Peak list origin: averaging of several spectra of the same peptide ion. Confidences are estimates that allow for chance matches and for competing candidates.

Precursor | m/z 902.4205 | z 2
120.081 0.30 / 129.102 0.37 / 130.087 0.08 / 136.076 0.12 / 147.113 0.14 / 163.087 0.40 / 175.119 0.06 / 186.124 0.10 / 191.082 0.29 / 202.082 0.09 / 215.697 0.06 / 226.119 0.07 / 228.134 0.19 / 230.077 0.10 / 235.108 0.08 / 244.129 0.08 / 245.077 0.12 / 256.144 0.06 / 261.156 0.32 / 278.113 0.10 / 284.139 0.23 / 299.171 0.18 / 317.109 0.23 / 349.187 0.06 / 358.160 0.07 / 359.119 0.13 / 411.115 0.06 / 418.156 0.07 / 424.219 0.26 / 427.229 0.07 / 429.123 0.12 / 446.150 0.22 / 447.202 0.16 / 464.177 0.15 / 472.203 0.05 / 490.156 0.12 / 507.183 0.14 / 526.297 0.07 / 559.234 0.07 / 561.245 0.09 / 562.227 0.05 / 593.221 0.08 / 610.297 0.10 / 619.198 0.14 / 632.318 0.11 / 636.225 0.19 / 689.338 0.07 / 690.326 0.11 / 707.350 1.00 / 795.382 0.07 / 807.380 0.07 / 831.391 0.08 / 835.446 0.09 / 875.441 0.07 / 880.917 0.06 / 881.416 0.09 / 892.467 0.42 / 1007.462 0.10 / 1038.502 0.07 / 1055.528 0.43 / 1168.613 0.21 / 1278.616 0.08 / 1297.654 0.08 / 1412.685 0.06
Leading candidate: (+43.01)-FSNDELYGKPWYNK
Confidence: 99%
PTMs: carbamylation on the N-terminus
Elemental formula: C84H114N20O25
Calculated mass: 1802.8264 Da
Intensity explained: 79%
Bonds covered: 13 of 13
Peak annotations:
* 120.081 = immonium F
* 129.102 = y1-H2O
* 130.087 = y1-NH3
* 136.076 = immonium Y
* 147.113 = y1
* 163.087 = a1
* 186.124 = internal GK
* 191.082 = b1
* 202.082 = internal SN
* 230.077 = internal ND
* 244.129 = y2-NH3
* 245.077 = internal DE
* 256.144 = internal PW-CO
* 261.156 = y2
* 278.113 = b2
* 284.139 = internal PW
* 317.109 = internal SND
* 349.187 = internal YGK
* 358.160 = internal DEL
* 359.119 = internal NDE
* 424.219 = y3
* 446.150 = internal SNDE
* 447.202 = internal PWY
* 472.203 = internal NDEL
* 490.156 = b4-NH3
* 507.183 = b4
* 561.245 = internal PWYN
* 610.297 = y4
* 619.198 = b5-NH3
* 636.225 = b5
* 690.326 = y5-NH3
* 707.350 = y5
* 807.380 = y13++
* 835.446 = y6
* 875.441 = y7-NH3
* 892.467 = y7
* 1038.502 = y8-NH3
* 1055.528 = y8
* 1168.613 = y9
* 1297.654 = y10
* 1412.685 = y11

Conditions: Organism of origin: Escherichia coli. The spectra were recorded with HCD fragmentation.